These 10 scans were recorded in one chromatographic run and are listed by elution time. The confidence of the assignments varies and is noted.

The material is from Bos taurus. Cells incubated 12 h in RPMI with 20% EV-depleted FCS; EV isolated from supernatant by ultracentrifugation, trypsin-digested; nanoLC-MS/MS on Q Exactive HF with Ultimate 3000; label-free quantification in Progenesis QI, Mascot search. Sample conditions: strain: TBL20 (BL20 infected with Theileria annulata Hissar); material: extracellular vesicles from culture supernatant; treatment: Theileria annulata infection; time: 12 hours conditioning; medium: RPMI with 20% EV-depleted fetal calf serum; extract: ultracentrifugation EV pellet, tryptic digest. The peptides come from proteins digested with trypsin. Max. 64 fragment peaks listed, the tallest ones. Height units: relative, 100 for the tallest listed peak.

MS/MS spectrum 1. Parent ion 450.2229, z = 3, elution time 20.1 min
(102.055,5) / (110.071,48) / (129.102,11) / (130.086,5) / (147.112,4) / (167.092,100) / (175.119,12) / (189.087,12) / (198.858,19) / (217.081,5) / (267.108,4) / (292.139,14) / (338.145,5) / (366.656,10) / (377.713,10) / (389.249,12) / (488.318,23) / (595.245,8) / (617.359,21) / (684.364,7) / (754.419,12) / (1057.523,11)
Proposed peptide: H[Carbamidomethyl]PSSEHEVTLR [0.35]; [Carbamidomethyl]-HPSSEHEVTLR [0.35]
These differ only in where the modification sits.
Fragment ions (top candidate): 167.092 -> a1 | 110.071 -> immonium H | 488.318 -> y4 | 617.359 -> y5 | 292.139 -> b2 | 389.249 -> y3 | 189.087 -> internal SE-CO | 175.119 -> y1 | 754.419 -> y6 | 1057.523 -> y9 | 377.713 -> y6++ | 366.656 -> b6++ | 595.245 -> b5 | 102.055 -> immonium E | 217.081 -> internal SE | 267.108 -> internal EH

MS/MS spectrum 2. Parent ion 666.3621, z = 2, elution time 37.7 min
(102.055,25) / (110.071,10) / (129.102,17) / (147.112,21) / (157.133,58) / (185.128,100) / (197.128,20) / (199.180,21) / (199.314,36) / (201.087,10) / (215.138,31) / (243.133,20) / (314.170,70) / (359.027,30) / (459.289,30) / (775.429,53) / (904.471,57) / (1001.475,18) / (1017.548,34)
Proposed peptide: LAEIESTQAQLK isolated at M+1 [0.99]
Modifications: none; Formula: C57H99N15O21; Calculated mass: 1329.7140 Da
Fragment ions: 185.128 -> b2 | 314.170 -> b3 | 157.133 -> a2 | 904.471 -> y8 | 775.429 -> y7 | 1017.548 -> y9 | 215.138 -> internal EI-CO | 459.289 -> y4 | 102.055 -> immonium E | 147.112 -> y1 | 243.133 -> internal EI | 129.102 -> y1-H2O | 201.087 -> internal AE

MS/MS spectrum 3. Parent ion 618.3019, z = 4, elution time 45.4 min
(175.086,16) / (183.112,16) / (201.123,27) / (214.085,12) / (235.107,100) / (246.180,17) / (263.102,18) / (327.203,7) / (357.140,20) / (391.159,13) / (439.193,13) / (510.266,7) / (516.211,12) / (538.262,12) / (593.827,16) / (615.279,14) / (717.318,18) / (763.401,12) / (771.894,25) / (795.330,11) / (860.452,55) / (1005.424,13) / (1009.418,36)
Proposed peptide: DFQVSDVHPGSDPTKPDATMVVK [0.90]
Modifications: none; Formula: C107H168N28O37S; Calculated mass: 2469.1846 Da
Fragment ions: 235.107 -> a2 | 860.452 -> y8 | 771.894 -> y15++ | 357.140 -> internal PGSD | 263.102 -> b2 | 246.180 -> y2 | 593.827 -> y11++ | 615.279 -> internal PDATMV | 391.159 -> b3 | 439.193 -> internal SDVH | 516.211 -> internal PDATM | 763.401 -> y7 | 327.203 -> internal PTK

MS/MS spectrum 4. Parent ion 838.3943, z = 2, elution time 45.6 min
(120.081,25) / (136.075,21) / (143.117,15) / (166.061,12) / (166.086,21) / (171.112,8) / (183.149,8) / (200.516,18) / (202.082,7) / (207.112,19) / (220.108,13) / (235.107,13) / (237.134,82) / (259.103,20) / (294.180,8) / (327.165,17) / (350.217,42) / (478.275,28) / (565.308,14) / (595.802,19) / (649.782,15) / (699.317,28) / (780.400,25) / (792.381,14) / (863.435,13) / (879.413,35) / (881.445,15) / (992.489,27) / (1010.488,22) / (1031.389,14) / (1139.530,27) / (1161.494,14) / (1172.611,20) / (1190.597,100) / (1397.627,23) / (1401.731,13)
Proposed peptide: VHIQSSQTEESNGLF [0.99]
Modifications: none; Formula: C71H110N20O27; Calculated mass: 1674.7849 Da
Fragment ions: 237.134 -> b2 | 350.217 -> b3 | 478.275 -> b4 | 699.317 -> b13++ | 1139.530 -> b10 | 780.400 -> b7 | 120.081 -> immonium F | 1397.627 -> b13 | 1010.488 -> b9 | 166.086 -> y1 | 259.103 -> internal SNG | 881.445 -> b8 | 143.117 -> internal GL-CO | 565.308 -> b5 | 863.435 -> b8-H2O | 171.112 -> internal GL | 202.082 -> internal SN

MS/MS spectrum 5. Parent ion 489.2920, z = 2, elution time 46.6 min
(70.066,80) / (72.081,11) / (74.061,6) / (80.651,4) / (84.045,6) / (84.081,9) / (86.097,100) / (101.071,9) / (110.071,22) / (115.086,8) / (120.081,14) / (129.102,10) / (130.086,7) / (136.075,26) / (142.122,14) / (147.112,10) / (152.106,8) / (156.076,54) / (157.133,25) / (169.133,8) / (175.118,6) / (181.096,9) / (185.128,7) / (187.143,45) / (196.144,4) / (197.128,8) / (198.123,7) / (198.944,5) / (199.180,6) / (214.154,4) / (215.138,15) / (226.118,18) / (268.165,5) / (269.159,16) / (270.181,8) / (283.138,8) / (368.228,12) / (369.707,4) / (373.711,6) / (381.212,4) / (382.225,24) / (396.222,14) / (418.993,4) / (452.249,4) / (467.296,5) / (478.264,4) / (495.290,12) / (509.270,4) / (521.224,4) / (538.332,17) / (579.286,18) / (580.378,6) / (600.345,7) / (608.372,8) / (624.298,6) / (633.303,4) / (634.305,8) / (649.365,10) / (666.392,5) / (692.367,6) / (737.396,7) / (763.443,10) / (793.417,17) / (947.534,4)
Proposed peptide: LTPQGLVLH [0.99]
Modifications: none; Formula: C45H76N12O12; Calculated mass: 976.5706 Da
Fragment ions: 86.097 -> immonium L/I | 70.066 -> immonium P | 156.076 -> y1 | 187.143 -> a2 | 382.225 -> y7++ | 110.071 -> immonium H | 226.118 -> internal PQ | 538.332 -> y5 | 269.159 -> y2 | 215.138 -> b2 | 396.222 -> internal PQGL | 495.290 -> internal PQGLV | 368.228 -> y3 | 72.081 -> immonium V | 649.365 -> y6-NH3 | 763.443 -> y7 | 101.071 -> immonium Q | 270.181 -> internal GLV | 197.128 -> b2-H2O | 283.138 -> internal PQG | 608.372 -> internal PQGLVL | 198.123 -> internal PQ-CO | 373.711 -> y7-NH3++ | 84.045 -> immonium Q-NH3 | 74.061 -> immonium T | 666.392 -> y6

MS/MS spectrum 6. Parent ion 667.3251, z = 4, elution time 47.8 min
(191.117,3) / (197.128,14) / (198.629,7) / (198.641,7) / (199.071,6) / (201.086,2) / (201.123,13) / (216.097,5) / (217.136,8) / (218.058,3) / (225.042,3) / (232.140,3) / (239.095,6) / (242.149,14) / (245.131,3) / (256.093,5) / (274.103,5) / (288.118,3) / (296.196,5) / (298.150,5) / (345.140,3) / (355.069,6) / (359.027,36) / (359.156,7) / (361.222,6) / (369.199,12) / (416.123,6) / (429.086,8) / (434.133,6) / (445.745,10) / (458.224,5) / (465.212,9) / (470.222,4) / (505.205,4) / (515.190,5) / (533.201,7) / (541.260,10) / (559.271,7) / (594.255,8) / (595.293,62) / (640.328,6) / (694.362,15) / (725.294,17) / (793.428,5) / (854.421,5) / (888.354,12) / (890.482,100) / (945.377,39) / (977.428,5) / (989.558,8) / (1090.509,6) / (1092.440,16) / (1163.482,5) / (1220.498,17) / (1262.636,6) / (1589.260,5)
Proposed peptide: TVSAEAVESQELC[Carbamidomethyl]GSEVPVVPEHGR [0.90]
Modifications: carbamidomethylation on C13; Formula: C111H180N32O42S; Calculated mass: 2665.2654 Da
Fragment ions: 890.482 -> y8 | 595.293 -> y5 | 694.362 -> y6 | 197.128 -> internal VP | 201.123 -> b2 | 369.199 -> y3 | 445.745 -> y8++ | 541.260 -> b6-H2O | 989.558 -> y9 | 359.156 -> internal SAEA | 559.271 -> b6 | 434.133 -> internal C[Carbamidomethyl]GSE | 640.328 -> b7-H2O | 1262.636 -> y12 | 296.196 -> internal VPV | 458.224 -> internal SQEL | 274.103 -> internal GSE | 793.428 -> y7 | 256.093 -> internal GSE-H2O | 298.150 -> y5++ | 216.097 -> internal SQ | 470.222 -> b5-H2O | 345.140 -> internal ESQ | 218.058 -> internal C[Carbamidomethyl]G | 232.140 -> y2 | 288.118 -> internal SAE | 201.086 -> internal AE

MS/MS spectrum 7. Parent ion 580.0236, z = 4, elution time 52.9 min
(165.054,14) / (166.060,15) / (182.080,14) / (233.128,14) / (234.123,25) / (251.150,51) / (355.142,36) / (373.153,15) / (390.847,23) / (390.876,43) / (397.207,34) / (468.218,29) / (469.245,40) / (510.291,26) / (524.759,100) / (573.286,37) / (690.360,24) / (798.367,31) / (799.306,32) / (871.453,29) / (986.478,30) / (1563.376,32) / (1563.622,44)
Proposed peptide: IHKPHFC[Carbamidomethyl]QPLPYPGMSMNY [0.90]
Modifications: carbamidomethylation on C7; Formula: C106H153N27O26S3; Calculated mass: 2316.0642 Da
Fragment ions: 524.759 -> b8++ | 251.150 -> b2 | 573.286 -> b9++ | 799.306 -> y7 | 373.153 -> internal PGMS | 182.080 -> y1

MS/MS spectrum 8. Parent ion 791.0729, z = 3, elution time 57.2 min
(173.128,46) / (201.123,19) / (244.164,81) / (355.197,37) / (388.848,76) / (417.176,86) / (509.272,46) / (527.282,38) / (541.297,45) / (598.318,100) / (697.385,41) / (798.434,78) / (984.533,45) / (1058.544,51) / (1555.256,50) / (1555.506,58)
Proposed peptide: TVTATAPGFDPETVSVTVGPAEPK [0.90]
Modifications: none; Formula: C105H167N25O37; Calculated mass: 2370.1955 Da
Fragment ions: 598.318 -> y6 | 417.176 -> internal PGFD | 244.164 -> y2 | 798.434 -> y8 | 173.128 -> a2 | 541.297 -> y5 | 984.533 -> y10 | 697.385 -> y7 | 527.282 -> b6-H2O | 355.197 -> b4-H2O | 201.123 -> b2

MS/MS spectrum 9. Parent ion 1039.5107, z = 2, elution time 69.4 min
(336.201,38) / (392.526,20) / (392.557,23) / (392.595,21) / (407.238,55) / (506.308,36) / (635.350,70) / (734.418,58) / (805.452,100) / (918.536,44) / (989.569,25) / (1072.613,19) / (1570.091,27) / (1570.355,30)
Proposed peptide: VVHAVEVALATFNAESNGSY [0.90]
Modifications: none; Formula: C92H140N24O31; Calculated mass: 2077.0116 Da
Fragment ions: 805.452 -> b8 | 635.350 -> b6 | 734.418 -> b7 | 407.238 -> b4 | 918.536 -> b9 | 336.201 -> b3 | 506.308 -> b5 | 989.569 -> b10 | 1072.613 -> b11-H2O

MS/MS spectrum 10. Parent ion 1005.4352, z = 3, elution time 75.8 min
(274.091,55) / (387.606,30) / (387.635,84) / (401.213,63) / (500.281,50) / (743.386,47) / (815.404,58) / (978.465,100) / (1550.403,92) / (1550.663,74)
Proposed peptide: IPFWAQPPDEDC[Carbamidomethyl]YDDSVYWEVPER isolated at M+1 [0.60]
Fragment ions: 978.465 -> y7 | 401.213 -> y3 | 815.404 -> y6 | 500.281 -> y4 | 743.386 -> b6